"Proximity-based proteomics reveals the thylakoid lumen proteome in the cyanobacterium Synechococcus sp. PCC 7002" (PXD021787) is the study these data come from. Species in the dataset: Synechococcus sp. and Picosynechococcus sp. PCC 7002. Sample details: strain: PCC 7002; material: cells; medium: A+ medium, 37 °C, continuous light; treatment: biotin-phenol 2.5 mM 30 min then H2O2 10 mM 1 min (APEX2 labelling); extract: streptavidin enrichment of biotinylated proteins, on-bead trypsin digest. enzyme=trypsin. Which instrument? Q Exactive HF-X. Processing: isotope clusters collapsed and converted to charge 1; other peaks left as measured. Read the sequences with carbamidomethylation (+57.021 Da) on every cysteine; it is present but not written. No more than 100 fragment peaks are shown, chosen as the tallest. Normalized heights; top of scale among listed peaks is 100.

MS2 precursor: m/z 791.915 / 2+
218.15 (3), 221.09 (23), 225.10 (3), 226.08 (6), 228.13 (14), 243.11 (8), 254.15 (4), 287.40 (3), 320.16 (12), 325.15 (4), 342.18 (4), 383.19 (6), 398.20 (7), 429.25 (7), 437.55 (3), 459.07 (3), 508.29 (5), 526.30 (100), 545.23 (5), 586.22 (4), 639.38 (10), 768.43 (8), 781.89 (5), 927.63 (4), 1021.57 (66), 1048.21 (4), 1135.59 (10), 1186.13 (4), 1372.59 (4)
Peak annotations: 218.15 [y2], 429.25 [y4], 526.30 [y5], 639.38 [y6], 768.43 [y7], 1021.57 [y10], 221.09 [b2], 320.16 [b3], 545.23 [b5-NH3], 228.13 [int VQ], 243.11 [int QN], 254.15 [int PGV], 342.18 [int VQN], 383.19 [int PGVE]
Best candidate: GYVQNPGVELPPNAK, 99%
Intensity explained: 79%
Precursor neutral mass: 1581.815 Da
Order taken from the database: G1-Y2, Q4-N5, P6-V8, P12-N13, A14-K15